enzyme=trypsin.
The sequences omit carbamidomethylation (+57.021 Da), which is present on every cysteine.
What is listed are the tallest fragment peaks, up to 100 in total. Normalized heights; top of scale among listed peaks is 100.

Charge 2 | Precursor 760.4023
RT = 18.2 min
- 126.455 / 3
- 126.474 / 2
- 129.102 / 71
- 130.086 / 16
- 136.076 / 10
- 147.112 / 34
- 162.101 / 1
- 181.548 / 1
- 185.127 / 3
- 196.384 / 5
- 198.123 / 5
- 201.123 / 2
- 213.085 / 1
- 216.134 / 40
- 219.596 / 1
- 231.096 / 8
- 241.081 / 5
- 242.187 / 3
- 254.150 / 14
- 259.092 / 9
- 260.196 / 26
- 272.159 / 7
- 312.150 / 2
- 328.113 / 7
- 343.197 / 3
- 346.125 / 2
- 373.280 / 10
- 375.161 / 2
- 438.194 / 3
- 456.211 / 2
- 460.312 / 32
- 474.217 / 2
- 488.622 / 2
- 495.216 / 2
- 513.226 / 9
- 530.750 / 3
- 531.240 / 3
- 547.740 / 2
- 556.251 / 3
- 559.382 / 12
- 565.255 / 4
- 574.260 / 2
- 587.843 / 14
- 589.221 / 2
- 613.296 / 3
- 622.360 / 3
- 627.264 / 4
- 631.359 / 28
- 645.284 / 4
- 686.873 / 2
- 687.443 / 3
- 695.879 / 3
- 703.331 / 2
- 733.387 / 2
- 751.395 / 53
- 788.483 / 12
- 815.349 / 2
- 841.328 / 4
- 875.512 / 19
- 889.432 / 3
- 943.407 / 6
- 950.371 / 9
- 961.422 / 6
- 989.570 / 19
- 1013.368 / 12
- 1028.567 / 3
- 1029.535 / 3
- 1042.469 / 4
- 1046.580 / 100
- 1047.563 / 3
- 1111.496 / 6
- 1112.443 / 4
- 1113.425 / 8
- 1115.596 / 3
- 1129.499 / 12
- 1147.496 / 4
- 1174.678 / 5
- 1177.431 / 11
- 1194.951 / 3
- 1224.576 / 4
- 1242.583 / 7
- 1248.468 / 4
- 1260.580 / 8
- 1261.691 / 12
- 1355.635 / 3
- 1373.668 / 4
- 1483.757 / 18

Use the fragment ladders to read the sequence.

The precursor, m/z 760.4023 with charge state 2+, has neutral mass 1518.790 Da.

y ladder (C-terminus first), start = water + proton (19.018):
y1 147.112: +128.094 = K
y2 260.196: +113.084 = L/I
y3 373.280: +113.084 = L/I
y4 460.312: +87.032 = S
y5 559.382: +99.070 = V
y6 687.443: +128.061 = Q
y7 788.483: +101.040 = T
y8 875.512: +87.029 = S
y9 989.570: +114.058 = N
y10 1046.580: +57.010 = G
y11 1174.678: +128.098 = K
Delta (MH+ - last y): 345.12 = a stretch that the mass alone does not identify

Beginning at a proton (1.007), read the b ions from the N-terminus:
b2 259.092: +258.085 = a mass that would fit E + E
b3 346.125: +87.033 = S
b4 474.217: +128.092 = K
b5 531.240: +57.023 = G
b6 645.284: +114.044 = N
b(n) 961.422: +316.138 = a gap that fits C(+57.02) + R (order open)

So far the sequence reads <258.085>SKGNSTQVSLLK, with masses in place of the unread parts. L stands for leucine or isoleucine, which have the same mass.

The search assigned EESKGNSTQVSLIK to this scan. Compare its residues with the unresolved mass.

Gap 258.085 -> EE (258.085)
Total: 1518.789 Da calculated, 1518.790 Da from the precursor.

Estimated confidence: high, 99%
Ions assigned:
- 129.102: y1-H2O
- 130.086: y1-NH3
- 147.112: y1
- 198.123: SK-H2O internal
- 201.123: SL internal
- 216.134: SK internal
- 231.096: a2
- 241.081: b2-H2O
- 242.187: y2-H2O
- 259.092: b2
- 260.196: y2
- 328.113: b3-H2O
- 346.125: b3
- 373.280: y3
- 456.211: b4-H2O
- 460.312: y4
- 474.217: b4
- 513.226: b5-H2O
- 530.750: b10 2+
- 531.240: b5
- 559.382: y5
- 565.255: b11-H2O 2+
- 574.260: b11 2+
- 587.843: y11 2+
- 622.360: y12-H2O 2+
- 627.264: b6-H2O
- 631.359: y12 2+
- 645.284: b6
- 686.873: y13-H2O 2+
- 687.443: y6
- 695.879: y13 2+
- 751.395: parent-H2O 2+
- 788.483: y7
- 815.349: b8-H2O
- 875.512: y8
- 943.407: b9-H2O
- 961.422: b9
- 989.570: y9
- 1028.567: y10-H2O
- 1042.469: b10-H2O
- 1046.580: y10
- 1129.499: b11-H2O
- 1174.678: y11
- 1242.583: b12-H2O